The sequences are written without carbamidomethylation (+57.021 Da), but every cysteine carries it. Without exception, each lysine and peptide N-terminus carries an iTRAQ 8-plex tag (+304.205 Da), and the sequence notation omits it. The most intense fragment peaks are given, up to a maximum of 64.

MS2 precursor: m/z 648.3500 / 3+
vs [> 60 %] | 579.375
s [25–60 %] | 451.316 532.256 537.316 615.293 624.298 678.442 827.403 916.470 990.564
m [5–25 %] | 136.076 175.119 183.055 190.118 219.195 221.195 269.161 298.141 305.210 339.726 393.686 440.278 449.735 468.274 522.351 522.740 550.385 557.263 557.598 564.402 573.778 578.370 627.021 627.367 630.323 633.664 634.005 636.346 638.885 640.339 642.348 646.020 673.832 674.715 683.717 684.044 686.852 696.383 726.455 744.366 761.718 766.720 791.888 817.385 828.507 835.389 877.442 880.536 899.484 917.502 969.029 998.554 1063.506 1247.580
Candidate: FYDSVM(ox)TTVGAK
How sure: firm, 98%
Mods: oxidation on M6
Elemental formula: C73[13C]14H139N19[15N]2O26S
Calculated monoisotopic mass: 1942.0331 Da
Mass error: -2.5 ppm
Intensity explained: 31%
Bonds covered: 6 of 11
Neutral mass: 1942.028 Da
Residues whose order the peaks leave open: F1-V5
Annotated peaks: Y immonium = 136.076; cleaved tag = 305.210; y4(2+) = 339.726; y1 = 451.316; y2 = 522.351; y3 = 579.375; precursor-CH4SO(3+) = 627.021; precursor-H2O(3+) = 642.348; y4 = 678.442; y6 = 880.536; b5 = 916.470; b6 = 1063.506; b8-H2O = 1247.580

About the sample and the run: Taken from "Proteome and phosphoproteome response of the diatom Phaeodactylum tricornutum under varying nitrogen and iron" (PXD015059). Biological source: Phaeodactylum tricornutum. The digesting enzyme was trypsin. MS/MS acquired on LTQ Orbitrap Velos.